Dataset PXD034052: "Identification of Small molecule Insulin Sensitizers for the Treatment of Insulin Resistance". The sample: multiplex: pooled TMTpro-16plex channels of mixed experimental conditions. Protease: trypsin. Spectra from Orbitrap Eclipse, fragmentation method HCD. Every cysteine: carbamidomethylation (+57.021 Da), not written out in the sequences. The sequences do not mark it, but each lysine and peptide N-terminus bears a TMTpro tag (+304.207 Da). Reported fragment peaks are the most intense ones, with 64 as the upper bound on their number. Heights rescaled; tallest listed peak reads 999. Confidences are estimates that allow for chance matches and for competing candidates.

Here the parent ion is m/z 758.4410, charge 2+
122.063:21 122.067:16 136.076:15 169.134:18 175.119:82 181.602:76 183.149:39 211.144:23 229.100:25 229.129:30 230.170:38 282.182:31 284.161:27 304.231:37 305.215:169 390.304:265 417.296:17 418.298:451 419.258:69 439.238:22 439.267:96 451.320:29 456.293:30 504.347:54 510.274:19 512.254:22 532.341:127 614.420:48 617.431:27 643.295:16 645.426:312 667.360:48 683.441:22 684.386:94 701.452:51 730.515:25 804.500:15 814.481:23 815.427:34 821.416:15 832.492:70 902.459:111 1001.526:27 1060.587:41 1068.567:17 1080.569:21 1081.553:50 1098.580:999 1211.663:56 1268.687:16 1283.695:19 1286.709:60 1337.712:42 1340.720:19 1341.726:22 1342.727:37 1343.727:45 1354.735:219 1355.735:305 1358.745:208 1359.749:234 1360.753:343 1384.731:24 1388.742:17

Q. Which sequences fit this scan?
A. LPVSMPMPIAR, 99%

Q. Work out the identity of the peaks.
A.
175.119 → y1
183.149 → internal PI-28
211.144 → internal PI
229.100 → internal MP
229.129 → y2-17
282.182 → internal PIA
284.161 → internal PVS
305.215 → whole tag
390.304 → a1
418.298 → b1
439.238 → internal PMPI
439.267 → y4-17
456.293 → y4
510.274 → internal PMPIA
512.254 → internal PVSMP
614.420 → b3
643.295 → internal PVSMPM
667.360 → y6-17
683.441 → b4-18
684.386 → y6
701.452 → b4
804.500 → a5
814.481 → b5-18
815.427 → y7
832.492 → b5
902.459 → y8
1001.526 → y9
1060.587 → b7
1080.569 → y10-18
1081.553 → y10-17
1098.580 → y10